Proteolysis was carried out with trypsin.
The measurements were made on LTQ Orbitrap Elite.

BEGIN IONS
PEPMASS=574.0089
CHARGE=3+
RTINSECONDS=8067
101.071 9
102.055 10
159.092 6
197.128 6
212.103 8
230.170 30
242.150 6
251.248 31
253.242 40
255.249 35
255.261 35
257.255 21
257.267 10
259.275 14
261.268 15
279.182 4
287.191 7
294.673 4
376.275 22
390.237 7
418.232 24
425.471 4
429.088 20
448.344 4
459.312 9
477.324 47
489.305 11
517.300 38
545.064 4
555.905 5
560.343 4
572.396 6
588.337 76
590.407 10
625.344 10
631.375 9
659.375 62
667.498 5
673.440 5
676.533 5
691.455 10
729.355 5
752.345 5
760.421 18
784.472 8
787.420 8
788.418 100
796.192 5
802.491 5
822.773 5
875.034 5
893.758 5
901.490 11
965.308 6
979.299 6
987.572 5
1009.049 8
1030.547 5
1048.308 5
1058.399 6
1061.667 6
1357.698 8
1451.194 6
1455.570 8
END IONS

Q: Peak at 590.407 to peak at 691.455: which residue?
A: The distance between the peaks is 101.048, which fits the residue mass of threonine (T), 101.048.

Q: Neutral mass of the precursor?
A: 1719.005 Da, where the mass equals 3 times (m/z − 1.00728).

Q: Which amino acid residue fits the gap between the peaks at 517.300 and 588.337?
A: Gap: 71.037 | Match: alanine (A) | Residue mass: 71.037

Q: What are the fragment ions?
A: y1 at 376.275, y2 at 477.324, y3 at 590.407, y4 at 691.455, b1 at 287.191, b2 at 418.232, b3 at 517.300, b4 at 588.337, b5 at 659.375, b6 at 788.418, y2-H2O at 459.312, y3-H2O at 572.396, y4-H2O at 673.440, y5-NH3 at 802.491, a2 at 390.237, a3 at 489.305, a4 at 560.343, a5 at 631.375, a6 at 760.421, IQ internal at 242.150, imm. Q at 101.071, imm. E at 102.055, whole tag at 230.170

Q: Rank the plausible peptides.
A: (+229.16)-GMVAAEIQTLTK(+229.16)
Confidence in the match: 0.99

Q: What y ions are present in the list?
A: y1, y2, y3 and y4.

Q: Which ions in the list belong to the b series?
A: b1, b2, b3, b4, b5 and b6.

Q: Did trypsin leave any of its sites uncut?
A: It has none.